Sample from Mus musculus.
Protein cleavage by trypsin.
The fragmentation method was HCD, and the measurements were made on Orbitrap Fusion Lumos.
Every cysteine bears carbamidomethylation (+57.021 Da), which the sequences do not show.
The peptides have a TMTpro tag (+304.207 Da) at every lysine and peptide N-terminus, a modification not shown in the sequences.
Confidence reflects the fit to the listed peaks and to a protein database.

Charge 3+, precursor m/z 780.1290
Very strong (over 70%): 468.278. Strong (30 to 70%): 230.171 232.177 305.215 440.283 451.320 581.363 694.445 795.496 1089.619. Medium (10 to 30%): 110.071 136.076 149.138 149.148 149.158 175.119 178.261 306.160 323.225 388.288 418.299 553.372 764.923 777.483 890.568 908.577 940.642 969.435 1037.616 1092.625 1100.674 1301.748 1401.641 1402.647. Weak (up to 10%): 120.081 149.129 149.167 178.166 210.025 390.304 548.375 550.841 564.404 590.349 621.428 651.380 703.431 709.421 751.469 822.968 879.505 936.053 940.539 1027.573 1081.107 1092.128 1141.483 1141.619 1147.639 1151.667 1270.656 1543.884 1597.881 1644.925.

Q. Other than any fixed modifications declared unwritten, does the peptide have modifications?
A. No.

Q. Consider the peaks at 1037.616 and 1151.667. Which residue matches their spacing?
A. They sit 114.051 apart, and that matches asparagine (N) (residue mass 114.043).

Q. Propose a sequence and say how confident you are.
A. YILTLENSCGKK (confident, 99%)

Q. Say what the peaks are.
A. {"136.076": "immonium Y", "305.215": "intact tag", "440.283": "a(1)", "451.320": "y(1)", "468.278": "b(1)", "550.841": "y(4)++", "553.372": "a(2)", "581.363": "b(2)", "651.380": "y(6)++", "694.445": "b(3)", "777.483": "b(4)-H2O", "795.496": "b(4)", "822.968": "y(9)++", "879.505": "y(10)++", "890.568": "b(5)-H2O", "908.577": "b(5)", "936.053": "y(11)++", "940.642": "y(3)", "1037.616": "b(6)", "1100.674": "y(4)", "1151.667": "b(7)", "1301.748": "y(6)", "1543.884": "y(8)", "1644.925": "y(9)"}

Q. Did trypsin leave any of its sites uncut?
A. Yes; the enzyme missed 1, after K11.

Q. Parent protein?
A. Titin (Ttn, A2ASS6), residues 21553 to 21564.